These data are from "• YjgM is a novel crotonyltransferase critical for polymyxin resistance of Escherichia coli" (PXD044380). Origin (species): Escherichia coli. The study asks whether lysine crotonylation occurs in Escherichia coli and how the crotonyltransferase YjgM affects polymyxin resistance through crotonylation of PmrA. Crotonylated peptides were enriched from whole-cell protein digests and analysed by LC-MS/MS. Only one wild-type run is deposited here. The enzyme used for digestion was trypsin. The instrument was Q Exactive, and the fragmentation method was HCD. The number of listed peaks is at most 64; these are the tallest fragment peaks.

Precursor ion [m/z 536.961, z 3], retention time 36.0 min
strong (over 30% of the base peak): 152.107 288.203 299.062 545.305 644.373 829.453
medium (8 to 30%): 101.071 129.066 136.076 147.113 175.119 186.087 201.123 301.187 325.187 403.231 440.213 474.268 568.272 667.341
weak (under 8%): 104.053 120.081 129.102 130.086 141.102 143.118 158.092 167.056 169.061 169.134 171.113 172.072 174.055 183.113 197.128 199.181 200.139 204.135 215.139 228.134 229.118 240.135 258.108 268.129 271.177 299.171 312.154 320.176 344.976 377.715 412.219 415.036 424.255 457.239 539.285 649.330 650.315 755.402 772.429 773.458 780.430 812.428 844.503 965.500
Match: GADK[Crotonyl]QVIGQVAADLR (99%)
Modified residues: crotonylation on K4
Formula: C69H117N21O23
Theoretical neutral mass: 1607.8631 Da
Share of listed intensity explained: 66%
Backbone bonds with an ion: 12 of 14
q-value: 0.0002
Source protein: Large ribosomal subunit protein uL6 (rplF, P0AG57)
Species: Escherichia coli
Order not shown by the fragments: G1-A2, D3-K4
Peak annotations: 175.119 -> y1 +R, 288.203 -> y2 +L, 403.231 -> y3 +D, 474.268 -> y4 +A, 545.305 -> y5 +A, 644.373 -> y6 +V, 772.429 -> y7 +Q, 829.453 -> y8 +G, 129.066 -> b2 +GA, 440.213 -> b4 +DK[Crotonyl], 568.272 -> b5 +Q, 667.341 -> b6 +V, 780.430 -> b7 +I, 965.500 -> b9 +GQ, 158.092 -> y1-NH3, 271.177 -> y2-NH3, 457.239 -> y4-NH3, 755.402 -> y7-NH3, 377.715 -> y7-H2O^2+, 812.428 -> y8-NH3, 649.330 -> b6-H2O, 650.315 -> b6-NH3, 101.071 -> a2, 412.219 -> a4, 143.118 -> int. IG-CO, 171.113 -> int. IG, 186.087 -> int. GQ, 200.139 -> int. QV-CO, 201.123 -> int. DL-CO, 228.134 -> int. QV, 229.118 -> int. DL, 258.108 -> int. AAD, 299.171 -> int. IGQ, 312.154 -> int. DK[Crotonyl], 325.187 -> int. K[Crotonyl]Q, 424.255 -> int. K[Crotonyl]QV, 539.285 -> int. DK[Crotonyl]QV